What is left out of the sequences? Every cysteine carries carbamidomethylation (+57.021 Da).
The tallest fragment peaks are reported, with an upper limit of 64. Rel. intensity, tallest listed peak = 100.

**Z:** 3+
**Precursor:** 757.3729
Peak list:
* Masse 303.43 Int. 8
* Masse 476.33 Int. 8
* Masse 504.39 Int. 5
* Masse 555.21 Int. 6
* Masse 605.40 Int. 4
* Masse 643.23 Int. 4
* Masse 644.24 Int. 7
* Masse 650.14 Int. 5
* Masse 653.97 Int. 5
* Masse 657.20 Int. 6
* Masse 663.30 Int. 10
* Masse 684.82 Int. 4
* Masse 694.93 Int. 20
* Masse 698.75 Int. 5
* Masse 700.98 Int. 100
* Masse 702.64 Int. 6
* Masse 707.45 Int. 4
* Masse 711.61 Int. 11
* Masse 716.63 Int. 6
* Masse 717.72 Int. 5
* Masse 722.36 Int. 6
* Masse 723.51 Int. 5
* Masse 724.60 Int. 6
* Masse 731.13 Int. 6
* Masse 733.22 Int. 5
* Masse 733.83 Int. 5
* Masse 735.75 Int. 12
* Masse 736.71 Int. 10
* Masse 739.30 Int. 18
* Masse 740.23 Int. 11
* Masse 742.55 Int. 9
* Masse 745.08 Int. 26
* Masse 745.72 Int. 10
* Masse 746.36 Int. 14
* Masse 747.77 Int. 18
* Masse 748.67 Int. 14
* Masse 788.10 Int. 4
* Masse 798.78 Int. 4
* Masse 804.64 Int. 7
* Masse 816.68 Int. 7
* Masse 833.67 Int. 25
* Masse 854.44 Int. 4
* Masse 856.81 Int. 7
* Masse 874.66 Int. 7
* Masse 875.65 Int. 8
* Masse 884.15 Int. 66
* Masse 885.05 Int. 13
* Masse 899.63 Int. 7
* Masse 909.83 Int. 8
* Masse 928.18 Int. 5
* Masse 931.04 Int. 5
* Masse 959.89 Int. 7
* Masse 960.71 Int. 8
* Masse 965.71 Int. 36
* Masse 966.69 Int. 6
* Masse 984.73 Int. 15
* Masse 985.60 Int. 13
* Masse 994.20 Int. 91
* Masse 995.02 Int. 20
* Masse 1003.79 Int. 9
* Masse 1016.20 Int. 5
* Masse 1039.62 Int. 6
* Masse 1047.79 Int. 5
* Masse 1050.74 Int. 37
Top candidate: GILGYTEDDVVSQDFRGDKR 90%
Mods: none
Molecular formula: C97H152N28O35
Precursor mass error: -0.3 ppm
Intensity explained: 49%
Backbone bonds with an ion: 8 of 19
Measured neutral mass: 2269.097 Da
Residues the ladder does not order: G1-I2, E7-D8, V10-D18, K19-R20
Fragment matches: y11 2+ = 653.97 | y12 2+ = 711.61 | y14 2+ = 833.67 | y15 2+ = 884.15 | y16 2+ = 965.71 | y17 2+ = 994.20 | y17 3+ = 663.30 | y18 2+ = 1050.74 | y18 3+ = 700.98 | b5 = 504.39 | b6 = 605.40 | b18 2+ = 984.73 | a5 = 476.33

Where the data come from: The sample was sourced from Magallana gigas. The study asks how hypoxia-reoxygenation stress changes mitochondrial function and the mitochondrial proteome and phosphoproteome of the hypoxia-tolerant Pacific oyster. Gill mitochondria from oysters exposed to normoxia (control), 24 h hypoxia, or hypoxia followed by 1 h reoxygenation were analysed. Total mitochondrial proteome (n=3 per condition) and phosphoprotein-enriched fractions (n=5 per condition) were measured. The sample: material: gill mitochondria; extract: phosphoprotein-enriched mitochondrial proteins. The sample was digested using trypsin. MS2 resolution: low (0.5 m/z tolerance).